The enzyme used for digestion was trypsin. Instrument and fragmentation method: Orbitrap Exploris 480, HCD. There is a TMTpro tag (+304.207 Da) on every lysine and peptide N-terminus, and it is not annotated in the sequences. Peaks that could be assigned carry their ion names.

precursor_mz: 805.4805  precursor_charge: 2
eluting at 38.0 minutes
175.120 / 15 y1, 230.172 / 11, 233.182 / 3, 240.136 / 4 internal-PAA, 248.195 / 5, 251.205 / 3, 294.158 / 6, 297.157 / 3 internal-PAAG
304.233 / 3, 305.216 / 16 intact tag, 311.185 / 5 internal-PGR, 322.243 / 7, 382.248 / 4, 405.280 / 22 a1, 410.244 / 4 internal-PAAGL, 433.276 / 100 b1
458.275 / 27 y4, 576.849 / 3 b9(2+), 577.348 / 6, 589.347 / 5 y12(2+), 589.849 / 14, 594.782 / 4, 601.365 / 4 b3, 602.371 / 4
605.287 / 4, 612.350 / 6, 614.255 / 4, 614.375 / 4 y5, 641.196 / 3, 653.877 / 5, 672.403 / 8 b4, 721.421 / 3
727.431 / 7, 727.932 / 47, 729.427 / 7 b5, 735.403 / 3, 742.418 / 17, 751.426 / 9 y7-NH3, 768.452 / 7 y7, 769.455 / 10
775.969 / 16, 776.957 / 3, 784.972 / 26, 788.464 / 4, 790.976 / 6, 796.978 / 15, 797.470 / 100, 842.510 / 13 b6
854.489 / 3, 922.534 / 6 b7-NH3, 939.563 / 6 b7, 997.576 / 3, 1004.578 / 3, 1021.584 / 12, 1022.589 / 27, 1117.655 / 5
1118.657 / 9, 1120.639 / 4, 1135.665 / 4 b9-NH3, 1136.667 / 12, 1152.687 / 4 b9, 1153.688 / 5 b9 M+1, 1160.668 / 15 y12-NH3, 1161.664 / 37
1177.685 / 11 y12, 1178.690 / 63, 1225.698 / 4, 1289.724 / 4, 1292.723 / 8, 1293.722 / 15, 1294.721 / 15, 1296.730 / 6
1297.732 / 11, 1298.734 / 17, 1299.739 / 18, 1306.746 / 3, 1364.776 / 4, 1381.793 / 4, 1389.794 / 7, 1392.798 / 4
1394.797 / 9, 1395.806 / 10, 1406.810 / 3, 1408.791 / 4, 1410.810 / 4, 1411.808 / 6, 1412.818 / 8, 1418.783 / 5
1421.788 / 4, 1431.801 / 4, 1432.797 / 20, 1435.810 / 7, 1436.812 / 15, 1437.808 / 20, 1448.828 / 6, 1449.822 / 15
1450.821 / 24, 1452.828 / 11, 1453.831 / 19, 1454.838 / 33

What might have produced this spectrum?
QPAAGLPGRPVSR (prob. 0.99)